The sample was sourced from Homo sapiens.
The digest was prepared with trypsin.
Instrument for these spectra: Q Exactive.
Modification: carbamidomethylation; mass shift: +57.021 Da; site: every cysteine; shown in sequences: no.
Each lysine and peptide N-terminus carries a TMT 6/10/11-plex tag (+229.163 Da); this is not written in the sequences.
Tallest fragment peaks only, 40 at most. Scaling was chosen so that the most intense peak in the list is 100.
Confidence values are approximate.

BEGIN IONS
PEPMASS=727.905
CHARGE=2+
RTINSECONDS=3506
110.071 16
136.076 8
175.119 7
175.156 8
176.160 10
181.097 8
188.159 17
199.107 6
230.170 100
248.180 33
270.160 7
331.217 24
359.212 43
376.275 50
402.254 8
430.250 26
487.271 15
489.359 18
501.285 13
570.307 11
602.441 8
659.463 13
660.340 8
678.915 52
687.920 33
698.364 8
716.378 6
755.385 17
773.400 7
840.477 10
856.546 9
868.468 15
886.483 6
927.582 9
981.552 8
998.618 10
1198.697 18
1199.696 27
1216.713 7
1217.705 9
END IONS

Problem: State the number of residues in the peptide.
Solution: 9 amino acid residues.

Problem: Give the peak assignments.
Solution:
y1 +K	376.275
y2 +L	489.359
y3 +L	602.441
y4 +G	659.463
b1 +E	359.212
b2 +A	430.250
b3 +A	501.285
y6-H3PO4	856.546
y7-H3PO4	927.582
y8-H3PO4	998.618
b4-H3PO4	570.307
b5-H3PO4	698.364
b6-H3PO4	755.385
b7-H3PO4	868.468
b8-H3PO4	981.552
a1	331.217
a2	402.254
prec-H3PO4 2+	678.915
whole tag	230.170

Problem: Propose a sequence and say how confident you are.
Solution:
#1 EAAS(+79.97)QGLLK 99%